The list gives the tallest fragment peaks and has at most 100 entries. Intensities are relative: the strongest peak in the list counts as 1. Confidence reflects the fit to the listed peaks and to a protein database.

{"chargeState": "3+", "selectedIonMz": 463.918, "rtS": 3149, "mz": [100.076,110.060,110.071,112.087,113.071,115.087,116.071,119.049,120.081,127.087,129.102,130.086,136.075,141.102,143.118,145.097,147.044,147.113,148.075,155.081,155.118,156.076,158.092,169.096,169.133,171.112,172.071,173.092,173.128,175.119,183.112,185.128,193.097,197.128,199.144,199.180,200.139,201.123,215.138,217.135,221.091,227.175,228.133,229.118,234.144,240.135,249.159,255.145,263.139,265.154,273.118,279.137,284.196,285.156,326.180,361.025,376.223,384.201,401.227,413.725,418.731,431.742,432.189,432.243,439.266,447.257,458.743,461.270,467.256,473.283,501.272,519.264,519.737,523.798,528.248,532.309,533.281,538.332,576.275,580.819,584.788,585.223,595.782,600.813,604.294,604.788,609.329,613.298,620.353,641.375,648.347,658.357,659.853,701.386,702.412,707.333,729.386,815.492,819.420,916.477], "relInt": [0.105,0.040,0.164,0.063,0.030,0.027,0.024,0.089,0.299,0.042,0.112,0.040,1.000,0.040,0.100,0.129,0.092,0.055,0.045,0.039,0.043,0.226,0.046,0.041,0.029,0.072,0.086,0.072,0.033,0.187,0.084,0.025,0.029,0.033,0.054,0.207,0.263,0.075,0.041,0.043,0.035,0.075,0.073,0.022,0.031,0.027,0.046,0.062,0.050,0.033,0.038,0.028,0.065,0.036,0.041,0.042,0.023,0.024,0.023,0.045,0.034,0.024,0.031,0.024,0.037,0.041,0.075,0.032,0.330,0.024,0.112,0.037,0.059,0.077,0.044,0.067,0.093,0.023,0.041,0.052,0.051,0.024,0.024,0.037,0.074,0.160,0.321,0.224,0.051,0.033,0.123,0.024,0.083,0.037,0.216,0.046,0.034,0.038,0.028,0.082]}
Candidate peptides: {"ATGNLPFRPFGGR": 0.99}
Share of listed intensity explained: 27% | Species: Drosophila melanogaster | Observed mass: 1388.732 Da | Termini: one end was not made by the enzyme | Stretches of unproven order: F7-R8, P9-G12
Fragment annotation: 112.09 is R-17 immonium; 120.08 is F immonium; 145.10 is a2; 155.08 is b2-18; 158.09 is y1-17; 173.09 is b2; 175.12 is y1; 273.12 is int(TGN); 285.16 is int(GNL); 401.23 is int(PFR); 418.73 is y7(2+); 458.74 is y8-17(2+); 467.26 is y8(2+); 523.80 is y9(2+); 533.28 is y5; 580.82 is y10(2+); 600.81 is y11-17(2+); 609.33 is y11(2+); 659.85 is y12(2+); 819.42 is y7-17; 916.48 is y8-17

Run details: The biological material was derived from Drosophila melanogaster. Digest: trypsin. Setup: Q Exactive, HCD.